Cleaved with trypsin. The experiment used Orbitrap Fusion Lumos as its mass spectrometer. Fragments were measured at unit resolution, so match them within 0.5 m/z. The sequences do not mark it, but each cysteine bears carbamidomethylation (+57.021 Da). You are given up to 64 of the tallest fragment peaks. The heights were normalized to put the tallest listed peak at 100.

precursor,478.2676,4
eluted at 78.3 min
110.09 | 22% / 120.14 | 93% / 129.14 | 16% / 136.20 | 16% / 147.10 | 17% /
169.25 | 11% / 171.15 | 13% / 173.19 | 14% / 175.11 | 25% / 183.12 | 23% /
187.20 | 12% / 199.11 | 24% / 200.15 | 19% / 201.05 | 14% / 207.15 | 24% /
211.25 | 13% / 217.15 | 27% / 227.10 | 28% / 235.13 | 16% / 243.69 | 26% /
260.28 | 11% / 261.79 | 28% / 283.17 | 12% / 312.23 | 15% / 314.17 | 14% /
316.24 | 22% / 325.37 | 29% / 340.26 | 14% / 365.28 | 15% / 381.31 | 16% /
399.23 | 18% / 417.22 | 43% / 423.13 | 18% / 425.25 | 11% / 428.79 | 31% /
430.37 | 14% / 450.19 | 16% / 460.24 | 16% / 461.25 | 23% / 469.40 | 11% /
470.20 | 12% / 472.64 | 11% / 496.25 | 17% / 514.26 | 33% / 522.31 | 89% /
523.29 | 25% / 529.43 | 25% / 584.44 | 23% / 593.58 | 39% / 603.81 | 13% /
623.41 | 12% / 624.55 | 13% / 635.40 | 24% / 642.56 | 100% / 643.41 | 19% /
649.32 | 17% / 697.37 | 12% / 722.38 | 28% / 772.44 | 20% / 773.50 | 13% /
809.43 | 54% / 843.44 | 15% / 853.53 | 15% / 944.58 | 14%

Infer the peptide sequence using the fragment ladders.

The neutral mass is 1909.041 Da for the 4+ precursor at m/z 478.2676.

y-ion series, C-terminus onward, starting at 19.018 (water plus a proton):
y1 175.11: +156.09 = R
y2 312.23: +137.12 = H
y3 425.25: +113.02 = L/I
y4 522.31: +97.06 = P
y5 635.40: +113.09 = L/I
y6 772.44: +137.04 = H
y7 843.44: +71.00 = A
y8 944.58: +101.14 = T
Last y ion to MH+: 965.47 = an open gap

From a start of one proton (1.007), the b ions read from the N-terminal end:
b2 217.15: +216.14 = a gap consistent with D + T, or E + S
b3 316.24: +99.09 = V
b4 417.22: +100.98 = T
b5 514.26: +97.04 = P
b 853.53: +339.27 = an open gap

Between the cleavages of b 853.53 and y 944.58, by the precursor mass: 112.95 = L/I

From these steps alone: (216.14 Da)VTP(339.27 Da)LTAHLPLHR. L = Leu or Ile.

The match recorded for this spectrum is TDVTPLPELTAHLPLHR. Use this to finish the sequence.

The gap of 216.14 is TD, calculated 216.075.
The gap of 339.27 is LPE, calculated 339.179.
Total: 1909.042 Da calculated, 1909.041 Da from the precursor.

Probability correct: 99%
Matched peaks:
642.56,y11++
522.31,y4
417.22,b4
593.58,y10++
514.26,b5
428.79,y11+++
261.79,y4++
217.15,b2
523.29,y4 isotope
529.43,y9++
175.11,y1
635.40,y5
199.11,b2-H2O
110.09,imm H
316.24,b3
772.44,y6
399.23,b4-H2O
496.25,b5-H2O
312.23,y2
843.44,y7
853.53,b8
944.58,y8
425.25,y3